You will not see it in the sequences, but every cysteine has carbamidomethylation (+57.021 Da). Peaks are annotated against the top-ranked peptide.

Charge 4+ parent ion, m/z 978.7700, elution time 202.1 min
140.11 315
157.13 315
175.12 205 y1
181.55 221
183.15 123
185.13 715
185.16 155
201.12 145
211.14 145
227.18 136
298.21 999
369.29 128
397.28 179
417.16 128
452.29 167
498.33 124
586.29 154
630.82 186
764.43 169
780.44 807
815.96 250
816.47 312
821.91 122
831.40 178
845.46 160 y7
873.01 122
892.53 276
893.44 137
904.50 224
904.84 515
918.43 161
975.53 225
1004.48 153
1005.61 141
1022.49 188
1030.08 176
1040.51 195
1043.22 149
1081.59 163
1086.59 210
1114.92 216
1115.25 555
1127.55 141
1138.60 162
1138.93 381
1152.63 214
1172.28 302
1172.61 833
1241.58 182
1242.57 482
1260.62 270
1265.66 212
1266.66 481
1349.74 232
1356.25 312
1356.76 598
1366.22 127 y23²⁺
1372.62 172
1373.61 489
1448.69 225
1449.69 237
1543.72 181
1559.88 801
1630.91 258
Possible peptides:
#1 AEAEEKTPLLVLDDVELMPRPLLDELHGFLQPQR 0.60
Measured neutral mass: 3911.051 Da

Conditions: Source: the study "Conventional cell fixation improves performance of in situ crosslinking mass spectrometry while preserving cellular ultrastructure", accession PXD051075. The study's record names Escherichia coli and Homo sapiens. Sample conditions: strain: A549; material: cells; treatment: no fixation; dose: 1 mM labeling reagent; time: 30 min labeling; medium: Ham's F-12K with 10% FBS. Proteins were digested with trypsin. MS2 spectra: HCD, acquired on Orbitrap Eclipse.